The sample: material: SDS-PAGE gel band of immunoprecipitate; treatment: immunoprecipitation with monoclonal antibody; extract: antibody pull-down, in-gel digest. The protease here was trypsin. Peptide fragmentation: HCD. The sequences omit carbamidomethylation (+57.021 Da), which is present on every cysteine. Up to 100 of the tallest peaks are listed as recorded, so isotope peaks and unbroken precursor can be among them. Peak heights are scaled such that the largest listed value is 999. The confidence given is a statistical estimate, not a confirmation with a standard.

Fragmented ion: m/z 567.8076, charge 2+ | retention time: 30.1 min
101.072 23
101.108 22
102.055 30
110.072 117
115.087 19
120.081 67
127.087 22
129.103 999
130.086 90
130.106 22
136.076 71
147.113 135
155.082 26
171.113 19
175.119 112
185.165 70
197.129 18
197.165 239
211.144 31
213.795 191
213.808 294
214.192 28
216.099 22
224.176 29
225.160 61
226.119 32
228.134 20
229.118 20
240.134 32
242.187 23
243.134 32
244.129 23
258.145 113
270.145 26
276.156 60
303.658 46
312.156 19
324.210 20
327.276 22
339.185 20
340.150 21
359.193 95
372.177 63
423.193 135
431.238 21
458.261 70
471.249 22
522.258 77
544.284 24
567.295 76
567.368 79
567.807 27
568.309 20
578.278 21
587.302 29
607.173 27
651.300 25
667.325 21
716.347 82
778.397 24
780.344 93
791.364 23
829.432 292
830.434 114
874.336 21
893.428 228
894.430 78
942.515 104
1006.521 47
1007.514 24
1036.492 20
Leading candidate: KILEEVM(ox)EK, confident
Modifications: oxidation on M7; Intensity explained: 61%; Backbone bonds with an ion: 8 of 8; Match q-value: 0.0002; Measured neutral mass: 1133.601 Da
Peak labels: {"147.11": "y1", "276.16": "y2", "423.19": "y3", "522.26": "y4", "651.30": "y5", "780.34": "y6", "893.43": "y7", "1006.52": "y8", "242.19": "b2", "129.10": "y1-H2O", "130.09": "y1-NH3", "258.15": "y2-H2O", "359.19": "y3-CH4SO", "458.26": "y4-CH4SO", "587.30": "y5-CH4SO", "716.35": "y6-CH4SO", "829.43": "y7-CH4SO", "942.52": "y8-CH4SO", "224.18": "b2-H2O", "225.16": "b2-NH3", "101.11": "a1", "214.19": "a2", "327.28": "a3", "567.81": "precursor++", "372.18": "internal LEE", "471.25": "internal LEEV", "102.06": "immonium E", "130.11": "y1-H2O isotope", "568.31": "precursor++ isotope", "830.43": "y7-CH4SO isotope", "894.43": "y7 isotope"}